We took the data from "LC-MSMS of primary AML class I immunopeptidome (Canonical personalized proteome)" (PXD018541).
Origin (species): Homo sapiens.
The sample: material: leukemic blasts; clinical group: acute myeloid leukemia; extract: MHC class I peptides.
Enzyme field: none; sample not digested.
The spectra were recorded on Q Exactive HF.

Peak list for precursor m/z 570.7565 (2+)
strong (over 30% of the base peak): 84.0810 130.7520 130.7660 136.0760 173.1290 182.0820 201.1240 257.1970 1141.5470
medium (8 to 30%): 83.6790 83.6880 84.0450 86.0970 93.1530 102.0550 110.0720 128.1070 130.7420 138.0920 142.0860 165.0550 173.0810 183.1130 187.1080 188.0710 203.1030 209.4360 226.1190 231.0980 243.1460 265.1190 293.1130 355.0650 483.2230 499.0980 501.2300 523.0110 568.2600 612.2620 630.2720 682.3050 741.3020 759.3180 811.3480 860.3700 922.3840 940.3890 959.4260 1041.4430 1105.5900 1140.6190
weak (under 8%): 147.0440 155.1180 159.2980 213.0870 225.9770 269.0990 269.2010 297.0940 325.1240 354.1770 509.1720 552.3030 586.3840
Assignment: VTEENKEEY [99%]
Formula: C48H73N11O21
Mass error: +0.2 ppm
Cleavages seen: 6 of 8
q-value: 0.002
Neutral mass: 1139.498 Da
Identified fragments: 182.0820: y1 +Y, 568.2600: y4 +KEE, 682.3050: y5 +N, 811.3480: y6 +E, 940.3890: y7 +E, 1041.4430: y8 +T, 201.1240: b2 +VT, 959.4260: b8, 293.1130: y2-H2O, 922.3840: y7-H2O, 183.1130: b2-H2O, 173.1290: a2, 501.2300: EENK internal, 84.0450: imm. E-H2O, 84.0810: imm. K-NH3, 102.0550: imm. E, 136.0760: imm. Y